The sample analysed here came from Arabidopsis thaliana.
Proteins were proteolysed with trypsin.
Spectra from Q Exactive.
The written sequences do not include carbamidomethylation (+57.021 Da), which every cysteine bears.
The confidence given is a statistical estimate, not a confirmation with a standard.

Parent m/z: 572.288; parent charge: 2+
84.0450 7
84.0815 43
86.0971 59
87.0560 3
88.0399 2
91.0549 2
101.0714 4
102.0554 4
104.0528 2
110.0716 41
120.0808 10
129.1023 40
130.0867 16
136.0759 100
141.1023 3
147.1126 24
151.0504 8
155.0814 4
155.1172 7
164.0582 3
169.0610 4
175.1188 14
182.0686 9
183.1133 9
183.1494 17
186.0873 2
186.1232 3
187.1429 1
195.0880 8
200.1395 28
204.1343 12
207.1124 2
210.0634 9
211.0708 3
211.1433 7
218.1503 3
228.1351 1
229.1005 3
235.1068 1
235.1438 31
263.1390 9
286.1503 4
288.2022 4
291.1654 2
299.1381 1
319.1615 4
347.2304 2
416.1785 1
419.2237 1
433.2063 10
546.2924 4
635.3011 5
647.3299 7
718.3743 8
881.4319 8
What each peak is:
147.1126  y1 +K
204.1343  y2 +G
319.1615  y3 +D
433.2063  y4 +N
546.2924  y5 +L
647.3299  y6 +T
718.3743  y7 +A
881.4319  y8 +Y
263.1390  b2 +VY
129.1023  y1-H2O
130.0867  y1-NH3
186.1232  y2-H2O
416.1785  y4-NH3
235.1438  a2
200.1395  int. LN-CO
207.1124  int. YA-CO
228.1351  int. LN
235.1068  int. YA
84.0815  imm K-NH3
86.0971  imm L/I
87.0560  imm N
88.0399  imm D
136.0759  imm Y
Putative peptide: VYYATLNDGK (confidence 99%)
Elemental formula: C52H78N12O17 | Calculated mass: 1142.5608 Da | Intensity explained: 67% | Cleavages seen: 8 of 9 | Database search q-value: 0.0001 | Measured neutral mass: 1142.561 Da | Order not shown by the fragments: V1-Y2